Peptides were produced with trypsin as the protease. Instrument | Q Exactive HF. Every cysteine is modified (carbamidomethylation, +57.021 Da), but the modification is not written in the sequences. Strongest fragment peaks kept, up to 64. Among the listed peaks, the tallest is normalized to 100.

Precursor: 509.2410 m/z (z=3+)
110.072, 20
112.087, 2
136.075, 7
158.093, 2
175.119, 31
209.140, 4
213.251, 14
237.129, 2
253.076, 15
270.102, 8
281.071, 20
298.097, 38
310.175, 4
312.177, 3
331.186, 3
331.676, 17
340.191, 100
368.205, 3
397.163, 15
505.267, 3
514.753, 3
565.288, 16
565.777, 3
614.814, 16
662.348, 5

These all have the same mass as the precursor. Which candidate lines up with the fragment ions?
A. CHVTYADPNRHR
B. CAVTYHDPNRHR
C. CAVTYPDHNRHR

A, peptide CHVTYADPNRHR.

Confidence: very high
Ions assigned: 340.191 y(5) 2+; 298.097 b(2); 175.119 y(1); 110.072 imm(H); 331.676 y(5)-NH3 2+; 614.814 y(10) 2+; 565.288 y(9) 2+; 397.163 b(3); 270.102 a(2); 136.075 imm(Y); 662.348 y(5)-NH3; 368.205 internal PNR; 312.177 y(2); 514.753 y(8) 2+; 112.087 imm(R-NH3); 158.093 y(1)-NH3